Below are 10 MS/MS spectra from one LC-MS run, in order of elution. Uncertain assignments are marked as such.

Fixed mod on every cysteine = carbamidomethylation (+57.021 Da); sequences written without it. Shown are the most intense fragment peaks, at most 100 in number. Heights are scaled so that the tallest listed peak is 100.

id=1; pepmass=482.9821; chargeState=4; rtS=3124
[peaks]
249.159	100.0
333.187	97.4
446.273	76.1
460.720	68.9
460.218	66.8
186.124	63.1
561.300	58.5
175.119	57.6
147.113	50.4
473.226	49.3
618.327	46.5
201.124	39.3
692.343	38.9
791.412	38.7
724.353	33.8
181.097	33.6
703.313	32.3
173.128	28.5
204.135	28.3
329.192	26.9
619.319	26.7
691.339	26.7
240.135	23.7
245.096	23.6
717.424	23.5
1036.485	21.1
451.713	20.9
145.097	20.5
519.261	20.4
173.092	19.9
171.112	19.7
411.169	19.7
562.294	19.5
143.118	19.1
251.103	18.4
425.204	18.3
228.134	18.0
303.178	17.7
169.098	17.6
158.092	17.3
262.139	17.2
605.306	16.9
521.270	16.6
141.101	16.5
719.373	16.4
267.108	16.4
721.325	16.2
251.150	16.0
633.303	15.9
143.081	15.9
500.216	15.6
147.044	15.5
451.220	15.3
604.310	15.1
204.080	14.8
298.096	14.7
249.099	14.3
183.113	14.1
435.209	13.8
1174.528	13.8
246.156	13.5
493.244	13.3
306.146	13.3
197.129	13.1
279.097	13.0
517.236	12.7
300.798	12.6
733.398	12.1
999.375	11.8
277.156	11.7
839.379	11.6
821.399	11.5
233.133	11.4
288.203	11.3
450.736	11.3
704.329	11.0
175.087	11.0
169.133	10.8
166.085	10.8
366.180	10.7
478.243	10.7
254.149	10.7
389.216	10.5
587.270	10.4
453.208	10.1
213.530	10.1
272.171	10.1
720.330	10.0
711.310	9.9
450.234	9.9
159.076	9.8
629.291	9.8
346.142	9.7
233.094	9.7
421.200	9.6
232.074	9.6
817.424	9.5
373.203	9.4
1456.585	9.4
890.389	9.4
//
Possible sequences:
#1 YLNVEHHFQQAHYDK (0.90)
Matched intensity: 13%
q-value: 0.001
Peak annotations: 147.113 (y1+), 249.159 (a2+), 262.139 (y2+), 277.156 (b2+), 425.204 (y3+), 587.270 (y9++), 619.319 (b5+), 633.303 (y5+), 711.310 (y11-H2O++), 720.330 (y11++), 1036.485 (y8+)

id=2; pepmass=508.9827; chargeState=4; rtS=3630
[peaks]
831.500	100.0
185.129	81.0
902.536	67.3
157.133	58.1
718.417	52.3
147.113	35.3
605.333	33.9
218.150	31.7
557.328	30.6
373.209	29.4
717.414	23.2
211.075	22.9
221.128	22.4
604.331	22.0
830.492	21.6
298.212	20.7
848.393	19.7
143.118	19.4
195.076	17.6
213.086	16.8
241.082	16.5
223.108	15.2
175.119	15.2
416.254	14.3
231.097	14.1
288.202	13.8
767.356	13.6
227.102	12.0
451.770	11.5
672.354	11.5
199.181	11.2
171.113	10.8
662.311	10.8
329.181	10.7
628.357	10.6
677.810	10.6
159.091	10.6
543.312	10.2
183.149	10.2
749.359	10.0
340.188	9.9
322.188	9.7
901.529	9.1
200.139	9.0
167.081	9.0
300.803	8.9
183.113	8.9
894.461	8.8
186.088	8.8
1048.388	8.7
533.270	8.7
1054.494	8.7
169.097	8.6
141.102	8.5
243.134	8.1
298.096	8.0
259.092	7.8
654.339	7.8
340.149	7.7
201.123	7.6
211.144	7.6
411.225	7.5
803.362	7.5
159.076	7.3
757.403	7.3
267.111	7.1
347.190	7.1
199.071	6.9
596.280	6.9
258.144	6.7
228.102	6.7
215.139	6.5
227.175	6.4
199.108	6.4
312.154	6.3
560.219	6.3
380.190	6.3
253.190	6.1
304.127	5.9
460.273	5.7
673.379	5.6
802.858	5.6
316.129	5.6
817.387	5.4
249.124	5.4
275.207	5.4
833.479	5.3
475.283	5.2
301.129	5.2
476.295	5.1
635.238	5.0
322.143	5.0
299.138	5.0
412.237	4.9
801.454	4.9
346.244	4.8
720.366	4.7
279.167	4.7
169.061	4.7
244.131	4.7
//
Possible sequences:
#1 EEVASYYHCHEAPLEAK (0.99)
Matched intensity: 18%
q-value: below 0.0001
Taxon: Rattus norvegicus
Peak annotations: 147.113 (y1+), 200.139 (y2-H2O+), 201.123 (y2-NH3+), 218.150 (y2+), 231.097 (a2+), 241.082 (b2-H2O+), 259.092 (b2+), 279.167 (y5++), 329.181 (y3-H2O+), 340.149 (b3-H2O+), 347.190 (y3+), 460.273 (y4+), 557.328 (y5+), 596.280 (y10++), 628.357 (y6+), 677.810 (y11++), 757.403 (y7+), 802.858 (y13++), 803.362 (y13++ iso1), 894.461 (y8+), 1054.494 (y9+)
Probably mixed in: IALLEEAKK (2+), giving 185.129 (b2+), 275.207 (y2+), 298.212 (b3+), 346.244 (y3+), 475.283 (y4+), 604.331 (y5+), 717.414 (y6+), 830.492 (y7+), 901.529 (y8+)

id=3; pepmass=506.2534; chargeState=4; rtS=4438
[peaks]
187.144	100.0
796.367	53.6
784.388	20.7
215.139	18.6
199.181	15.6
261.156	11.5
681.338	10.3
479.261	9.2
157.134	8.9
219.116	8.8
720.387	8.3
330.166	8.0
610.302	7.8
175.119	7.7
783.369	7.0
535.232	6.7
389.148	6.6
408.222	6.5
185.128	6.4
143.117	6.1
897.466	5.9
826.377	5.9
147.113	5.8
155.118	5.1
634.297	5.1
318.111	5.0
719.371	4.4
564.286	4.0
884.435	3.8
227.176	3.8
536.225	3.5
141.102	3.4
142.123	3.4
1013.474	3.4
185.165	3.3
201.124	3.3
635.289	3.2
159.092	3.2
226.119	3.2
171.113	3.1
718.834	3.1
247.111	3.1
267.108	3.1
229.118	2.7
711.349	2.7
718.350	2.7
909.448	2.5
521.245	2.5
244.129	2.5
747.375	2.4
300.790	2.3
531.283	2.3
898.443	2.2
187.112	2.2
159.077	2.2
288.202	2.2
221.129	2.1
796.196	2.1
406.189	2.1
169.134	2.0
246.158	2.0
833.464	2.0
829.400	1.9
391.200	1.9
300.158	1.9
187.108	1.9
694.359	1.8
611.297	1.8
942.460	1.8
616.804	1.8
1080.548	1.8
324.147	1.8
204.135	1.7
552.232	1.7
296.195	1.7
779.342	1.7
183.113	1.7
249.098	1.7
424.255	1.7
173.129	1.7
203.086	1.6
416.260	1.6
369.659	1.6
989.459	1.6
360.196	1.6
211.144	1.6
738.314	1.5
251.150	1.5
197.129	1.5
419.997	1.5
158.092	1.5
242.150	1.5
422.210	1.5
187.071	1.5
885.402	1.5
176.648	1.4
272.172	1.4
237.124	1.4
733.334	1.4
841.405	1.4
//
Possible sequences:
#1 M(ox)VLAGVGVEHEHLVECAR (0.90)
Matched intensity: 11%
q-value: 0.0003
Taxon: Rattus norvegicus
Peak annotations: 158.092 (y1-NH3+), 175.119 (y1+), 183.113 (b2-CH4SO+), 219.116 (a2+), 246.158 (y2+), 247.111 (b2+), 296.195 (b3-CH4SO+), 360.196 (b3+), 406.189 (y3+), 424.255 (b5-CH4SO+), 535.232 (y4+), 634.297 (y5+), 718.350 (y12++), 747.375 (y6+), 884.435 (y7+), 1013.474 (y8+)
Probably mixed in: LADFGSCLK (2+), giving 147.113 (y1+), 185.128 (b2+), 300.158 (b3+), 564.286 (y5+), 711.349 (y6+), 826.377 (y7+)

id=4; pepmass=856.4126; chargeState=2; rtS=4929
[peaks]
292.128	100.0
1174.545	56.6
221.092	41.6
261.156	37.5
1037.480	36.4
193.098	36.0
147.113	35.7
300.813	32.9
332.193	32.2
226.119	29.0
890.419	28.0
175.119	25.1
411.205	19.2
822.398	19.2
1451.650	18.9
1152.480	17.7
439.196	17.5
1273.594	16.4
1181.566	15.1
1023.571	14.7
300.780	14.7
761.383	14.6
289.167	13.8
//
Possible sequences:
#1 GYAFVHFETQEAANK (0.90)
Matched intensity: 76%
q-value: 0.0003
Peak annotations: 147.113 (y1+), 193.098 (a2+), 221.092 (b2+), 261.156 (y2+), 292.128 (b3+), 332.193 (y3+), 411.205 (a4+), 439.196 (b4+), 761.383 (y7+), 822.398 (b7+), 890.419 (y8+), 1037.480 (y9+), 1174.545 (y10+), 1273.594 (y11+), 1451.650 (b13+)

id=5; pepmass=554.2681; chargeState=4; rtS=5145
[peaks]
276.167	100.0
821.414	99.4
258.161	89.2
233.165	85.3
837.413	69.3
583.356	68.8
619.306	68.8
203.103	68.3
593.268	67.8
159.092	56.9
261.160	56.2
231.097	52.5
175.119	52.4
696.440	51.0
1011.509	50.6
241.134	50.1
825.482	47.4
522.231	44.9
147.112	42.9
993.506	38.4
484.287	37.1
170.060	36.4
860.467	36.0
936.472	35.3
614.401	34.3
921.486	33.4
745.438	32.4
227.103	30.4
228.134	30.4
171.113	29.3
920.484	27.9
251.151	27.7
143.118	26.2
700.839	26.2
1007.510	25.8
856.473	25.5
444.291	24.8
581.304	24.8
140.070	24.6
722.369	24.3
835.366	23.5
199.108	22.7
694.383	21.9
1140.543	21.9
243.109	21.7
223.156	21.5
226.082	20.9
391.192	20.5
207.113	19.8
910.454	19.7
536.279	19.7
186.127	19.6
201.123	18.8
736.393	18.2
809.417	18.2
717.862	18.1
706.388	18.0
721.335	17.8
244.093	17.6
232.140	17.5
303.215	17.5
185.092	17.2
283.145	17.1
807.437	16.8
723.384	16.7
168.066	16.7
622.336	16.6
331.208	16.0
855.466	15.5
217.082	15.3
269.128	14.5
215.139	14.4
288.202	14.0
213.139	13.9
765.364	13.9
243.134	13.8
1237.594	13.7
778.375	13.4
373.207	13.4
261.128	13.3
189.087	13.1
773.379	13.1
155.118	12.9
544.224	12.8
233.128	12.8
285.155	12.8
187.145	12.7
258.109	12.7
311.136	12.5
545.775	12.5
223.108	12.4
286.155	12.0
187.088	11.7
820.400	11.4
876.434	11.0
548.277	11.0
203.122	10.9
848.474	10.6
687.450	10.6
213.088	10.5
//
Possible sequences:
#1 TEVNQIHEDCKDMGLLVGR (0.90)
Matched intensity: 13%
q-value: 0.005
Taxon: Rattus norvegicus
Peak annotations: 175.119 (y1+), 203.103 (a2+), 213.088 (b2-H2O+), 231.097 (b2+), 232.140 (y2+), 331.208 (y3+), 444.291 (y4+), 548.277 (y14+++), 614.401 (y6+), 745.438 (y7+), 765.364 (y13++), 860.467 (y8+)
Probably mixed in: IRVDVLENQAMDTR (3+), giving 276.167 (y2+), 391.192 (y3+), 484.287 (b4+), 522.231 (y4+), 583.356 (b5+), 593.268 (y5+), 696.440 (b6+), 825.482 (b7+)

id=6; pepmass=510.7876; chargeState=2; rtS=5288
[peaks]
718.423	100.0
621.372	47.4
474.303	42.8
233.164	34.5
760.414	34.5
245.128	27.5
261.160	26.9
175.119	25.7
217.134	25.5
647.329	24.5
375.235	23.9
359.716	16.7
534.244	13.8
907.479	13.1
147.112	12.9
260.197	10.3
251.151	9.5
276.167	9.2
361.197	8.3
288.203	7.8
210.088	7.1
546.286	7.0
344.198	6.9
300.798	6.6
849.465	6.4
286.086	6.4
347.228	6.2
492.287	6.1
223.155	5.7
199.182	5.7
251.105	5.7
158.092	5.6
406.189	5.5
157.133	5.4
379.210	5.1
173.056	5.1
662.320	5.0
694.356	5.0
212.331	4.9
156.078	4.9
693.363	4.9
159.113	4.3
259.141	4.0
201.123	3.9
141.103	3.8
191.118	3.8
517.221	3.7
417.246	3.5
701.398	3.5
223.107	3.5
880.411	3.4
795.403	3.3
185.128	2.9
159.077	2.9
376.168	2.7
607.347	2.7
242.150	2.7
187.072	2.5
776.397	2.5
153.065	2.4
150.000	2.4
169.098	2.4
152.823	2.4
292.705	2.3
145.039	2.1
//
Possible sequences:
#1 IFIIQACR (0.80)
#2 LFIIQACR (0.15)
Leucine and isoleucine cannot be told apart here.
Peak annotations (first sequence): 158.092 (y1-NH3+), 175.119 (y1+), 233.164 (a2+), 261.160 (b2+), 406.189 (y3+), 517.221 (y4-NH3+), 534.244 (y4+), 647.329 (y5+), 760.414 (y6+), 907.479 (y7+)

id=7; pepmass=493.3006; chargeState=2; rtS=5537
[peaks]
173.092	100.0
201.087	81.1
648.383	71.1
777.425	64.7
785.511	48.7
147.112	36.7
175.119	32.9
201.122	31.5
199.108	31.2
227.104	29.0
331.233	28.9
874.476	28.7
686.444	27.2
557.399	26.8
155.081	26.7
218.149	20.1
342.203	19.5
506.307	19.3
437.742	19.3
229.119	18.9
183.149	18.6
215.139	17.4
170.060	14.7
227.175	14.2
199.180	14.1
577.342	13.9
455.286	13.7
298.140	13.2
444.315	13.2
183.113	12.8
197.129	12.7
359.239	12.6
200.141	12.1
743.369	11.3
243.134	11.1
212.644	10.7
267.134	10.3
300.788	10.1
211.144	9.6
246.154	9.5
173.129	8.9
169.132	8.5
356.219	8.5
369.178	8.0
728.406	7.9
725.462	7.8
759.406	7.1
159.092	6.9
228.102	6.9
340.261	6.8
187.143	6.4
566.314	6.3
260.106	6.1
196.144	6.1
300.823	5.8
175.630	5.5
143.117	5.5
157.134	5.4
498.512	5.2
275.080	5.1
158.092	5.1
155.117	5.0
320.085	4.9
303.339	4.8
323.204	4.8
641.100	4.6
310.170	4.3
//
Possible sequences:
#1 AEVELILAK (0.99)
Matched intensity: 40%
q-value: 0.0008
Taxon: Rattus norvegicus
Peak annotations: 147.112 (y1+), 173.092 (a2+), 200.141 (y2-H2O+), 201.087 (b2+), 201.122 (y2-NH3+), 218.149 (y2+), 331.233 (y3+), 340.261 (internal LIL), 342.203 (internal VEL), 356.219 (internal ELI), 444.315 (y4+), 455.286 (internal VELI), 557.399 (y5+), 686.444 (y6+), 785.511 (y7+)
Probably mixed in: LPEAAFLAR (2+), giving 175.119 (y1+), 211.144 (b2+), 246.154 (y2+), 359.239 (y3+), 506.307 (y4+), 577.342 (y5+), 648.383 (y6+), 777.425 (y7+), 874.476 (y8+)

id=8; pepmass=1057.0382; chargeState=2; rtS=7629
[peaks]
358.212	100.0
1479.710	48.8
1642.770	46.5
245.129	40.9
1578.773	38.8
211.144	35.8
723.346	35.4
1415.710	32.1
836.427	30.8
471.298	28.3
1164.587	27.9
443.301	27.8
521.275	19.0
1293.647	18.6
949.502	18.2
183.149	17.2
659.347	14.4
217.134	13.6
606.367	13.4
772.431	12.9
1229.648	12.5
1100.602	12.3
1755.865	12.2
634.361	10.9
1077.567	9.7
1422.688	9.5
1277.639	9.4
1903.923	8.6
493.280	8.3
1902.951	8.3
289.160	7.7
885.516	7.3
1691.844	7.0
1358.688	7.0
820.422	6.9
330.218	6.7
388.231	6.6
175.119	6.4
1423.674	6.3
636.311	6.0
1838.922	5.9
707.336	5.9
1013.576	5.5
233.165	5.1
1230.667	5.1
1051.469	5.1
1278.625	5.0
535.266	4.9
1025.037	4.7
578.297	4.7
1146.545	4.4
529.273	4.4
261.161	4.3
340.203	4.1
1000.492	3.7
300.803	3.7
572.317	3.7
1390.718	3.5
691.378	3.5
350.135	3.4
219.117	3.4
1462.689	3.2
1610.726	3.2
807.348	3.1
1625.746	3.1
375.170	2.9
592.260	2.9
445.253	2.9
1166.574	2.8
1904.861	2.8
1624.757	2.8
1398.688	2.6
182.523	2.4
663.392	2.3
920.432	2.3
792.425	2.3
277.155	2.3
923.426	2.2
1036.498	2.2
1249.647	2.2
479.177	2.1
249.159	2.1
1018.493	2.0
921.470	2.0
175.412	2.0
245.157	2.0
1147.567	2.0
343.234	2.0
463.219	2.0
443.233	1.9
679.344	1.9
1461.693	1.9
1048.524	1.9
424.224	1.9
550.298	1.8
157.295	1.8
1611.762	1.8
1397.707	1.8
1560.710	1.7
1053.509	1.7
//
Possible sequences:
#1 LPFIYGEESQIISTM(ox)VNR (0.99)
Matched intensity: 85%
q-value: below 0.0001
Taxon: Rattus norvegicus
Peak annotations: 175.119 (y1+), 183.149 (a2+), 211.144 (b2+), 217.134 (internal PF-CO), 233.165 (internal FI-CO), 245.129 (internal PF), 249.159 (internal IY-CO), 261.161 (internal FI), 277.155 (internal IY), 289.160 (y2+), 330.218 (a3+), 340.203 (b3-H2O+), 350.135 (internal YGE), 358.212 (b3+), 388.231 (y3+), 424.224 (internal FIY), 443.301 (a4+), 463.219 (internal IYGE), 471.298 (b4+), 479.177 (internal YGEE), 521.275 (internal PFIY), 535.266 (y4+), 572.317 (y5-CH4SO+), 578.297 (internal PFIYG), 606.367 (a5+), 634.361 (b5+), 636.311 (y5+), 659.347 (y6-CH4SO+), 691.378 (b6+), 707.336 (internal PFIYGE), 723.346 (y6+), 772.431 (y7-CH4SO+), 792.425 (a7+), 820.422 (b7+), 836.427 (y7+), 885.516 (y8-CH4SO+), 949.502 (y8+), 1000.492 (y17++), 1013.576 (y9-CH4SO+), 1018.493 (b9-H2O+), 1025.037 (precursor-CH4SO++), 1036.498 (b9+), 1048.524 (precursor-NH3++), 1077.567 (y9+), 1100.602 (y10-CH4SO+), 1146.545 (b10-H2O+), 1147.567 (y10-NH3+), 1229.648 (y11-CH4SO+), 1249.647 (a11+), 1277.639 (b11+), 1293.647 (y11+), 1358.688 (y12-CH4SO+), 1390.718 (b12+), 1415.710 (y13-CH4SO+), 1422.688 (y12+), 1461.693 (y13-H2O+), 1462.689 (y13-NH3+), 1479.710 (y13+), 1578.773 (y14-CH4SO+), 1624.757 (y14-H2O+), 1625.746 (y14-NH3+), 1642.770 (y14+), 1755.865 (y15+), 1838.922 (y16-CH4SO+)

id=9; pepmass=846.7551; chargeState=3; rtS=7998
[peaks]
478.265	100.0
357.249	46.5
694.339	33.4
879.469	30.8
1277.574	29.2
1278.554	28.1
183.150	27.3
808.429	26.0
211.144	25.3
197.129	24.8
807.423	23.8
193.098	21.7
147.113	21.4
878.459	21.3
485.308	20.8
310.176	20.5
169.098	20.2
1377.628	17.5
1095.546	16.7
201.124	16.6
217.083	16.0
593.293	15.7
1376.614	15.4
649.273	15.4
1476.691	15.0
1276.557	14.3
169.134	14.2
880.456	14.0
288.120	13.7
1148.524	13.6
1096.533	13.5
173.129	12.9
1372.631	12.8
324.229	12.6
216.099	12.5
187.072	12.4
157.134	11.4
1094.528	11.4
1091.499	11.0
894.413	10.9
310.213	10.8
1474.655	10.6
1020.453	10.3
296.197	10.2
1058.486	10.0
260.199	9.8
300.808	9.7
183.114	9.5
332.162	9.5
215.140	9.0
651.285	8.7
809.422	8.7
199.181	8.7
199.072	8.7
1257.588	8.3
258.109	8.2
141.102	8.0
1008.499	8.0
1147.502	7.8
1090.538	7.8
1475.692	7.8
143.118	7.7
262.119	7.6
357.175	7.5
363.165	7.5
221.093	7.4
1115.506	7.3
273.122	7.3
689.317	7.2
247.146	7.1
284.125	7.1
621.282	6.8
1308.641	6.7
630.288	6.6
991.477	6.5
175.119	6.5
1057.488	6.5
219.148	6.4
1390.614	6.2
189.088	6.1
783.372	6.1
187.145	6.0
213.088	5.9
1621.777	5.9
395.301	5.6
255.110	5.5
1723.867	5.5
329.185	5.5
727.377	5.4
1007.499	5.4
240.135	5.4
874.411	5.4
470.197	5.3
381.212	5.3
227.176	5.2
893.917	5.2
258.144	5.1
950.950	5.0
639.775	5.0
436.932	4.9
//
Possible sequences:
#1 VPLLTVEPM(ox)DKDDYFECIPLK (0.90)
Matched intensity: 13%
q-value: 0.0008
Peak annotations: 147.113 (y1+), 169.134 (a2+), 197.129 (b2+), 260.199 (y2+), 310.213 (b3+), 357.249 (y3+), 893.917 (y14++), 894.413 (y14++ iso1), 1058.486 (y17++), 1091.499 (b18++)
Probably mixed in: GYSFGHPSSVAGEVVFNTGLGGYSEALTDPAYK (4+), giving 221.093 (b2+), 310.176 (y2+), 381.212 (y3+), 478.265 (y4+), 593.293 (y5+), 649.273 (b6+), 694.339 (y6+), 807.423 (y7+), 878.459 (y8+), 1007.499 (y9+), 1276.557 (b13+), 1621.777 (b16+)

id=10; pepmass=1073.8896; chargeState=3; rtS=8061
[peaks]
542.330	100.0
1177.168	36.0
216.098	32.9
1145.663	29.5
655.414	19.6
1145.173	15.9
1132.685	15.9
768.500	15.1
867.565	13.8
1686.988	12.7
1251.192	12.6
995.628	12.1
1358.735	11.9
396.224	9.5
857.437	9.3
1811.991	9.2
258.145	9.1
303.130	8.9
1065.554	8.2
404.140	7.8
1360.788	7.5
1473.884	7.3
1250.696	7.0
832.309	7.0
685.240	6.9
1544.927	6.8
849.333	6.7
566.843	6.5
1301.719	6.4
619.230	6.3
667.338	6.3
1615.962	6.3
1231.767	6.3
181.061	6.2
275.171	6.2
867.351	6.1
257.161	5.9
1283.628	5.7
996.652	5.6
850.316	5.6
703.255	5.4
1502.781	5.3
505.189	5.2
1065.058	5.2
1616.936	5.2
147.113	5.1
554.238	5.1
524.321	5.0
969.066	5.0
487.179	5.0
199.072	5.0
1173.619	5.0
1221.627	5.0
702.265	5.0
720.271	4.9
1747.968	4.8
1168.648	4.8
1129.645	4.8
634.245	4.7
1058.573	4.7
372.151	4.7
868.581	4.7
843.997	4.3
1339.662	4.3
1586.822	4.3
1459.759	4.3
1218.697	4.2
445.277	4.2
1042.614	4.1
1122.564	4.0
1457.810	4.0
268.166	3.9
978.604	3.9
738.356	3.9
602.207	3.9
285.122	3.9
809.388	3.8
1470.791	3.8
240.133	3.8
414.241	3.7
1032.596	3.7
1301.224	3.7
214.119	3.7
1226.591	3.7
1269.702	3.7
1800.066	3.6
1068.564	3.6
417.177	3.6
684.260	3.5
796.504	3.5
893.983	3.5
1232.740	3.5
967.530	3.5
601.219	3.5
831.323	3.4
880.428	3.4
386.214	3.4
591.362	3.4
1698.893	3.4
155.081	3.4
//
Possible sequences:
#1 SQSSNDTFPTAM(ox)HIAAALEVHQVLLPGLQK (0.99)
Matched intensity: 67%
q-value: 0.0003
Taxon: Rattus norvegicus
Peak annotations: 147.113 (y1+), 155.081 (internal PG), 199.072 (b2-NH3+), 214.119 (internal AAA), 216.098 (b2+), 257.161 (y2-H2O+), 258.145 (y2-NH3+), 268.166 (internal LPG), 275.171 (y2+), 285.122 (b3-H2O+), 303.130 (b3+), 372.151 (b4-H2O+), 396.224 (internal PGLQ), 404.140 (internal SSND), 417.177 (internal PTAM(ox)), 445.277 (y4+), 487.179 (b5-NH3+), 542.330 (y5+), 554.238 (internal PTAM(ox)H), 566.843 (y10++), 601.219 (b6-H2O+), 602.207 (b6-NH3+), 619.230 (b6+), 655.414 (y6+), 702.265 (b7-H2O+), 703.255 (b7-NH3+), 720.271 (b7+), 768.500 (y7+), 843.997 (y16++), 849.333 (b8-H2O+), 850.316 (b8-NH3+), 867.351 (b8+), 867.565 (y8+), 969.066 (y18++), 978.604 (y9-NH3+), 995.628 (y9+), 1132.685 (y10+), 1168.648 (y22-NH3++), 1177.168 (y22++), 1218.697 (y23-CH4SO++), 1226.591 (b23++), 1231.767 (y11+), 1250.696 (y23++), 1251.192 (y23++ iso1), 1301.224 (y24++), 1339.662 (b25++), 1358.735 (y25++), 1360.788 (y12+), 1470.791 (y28-CH4SO++), 1473.884 (y13+), 1502.781 (y28++), 1544.927 (y14+), 1615.962 (y15+), 1686.988 (y16+), 1800.066 (y17+)
Probably mixed in: EIGNFEVGKDFDALLINPR (2+), giving 386.214 (y3+), 796.504 (y7+), 1301.719 (y11+), 1457.810 (y13+)

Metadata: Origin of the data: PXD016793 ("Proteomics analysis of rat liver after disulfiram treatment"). The biological material was derived from Rattus norvegicus. Experimental condition: strain: Sprague-Dawley; material: liver; treatment: none (standard diet alone); dose: 0 mg/kg body weight; medium: standard diet; time: 12 weeks. Digestion: trypsin. The spectra come from Q Exactive, and fragmentation was by HCD.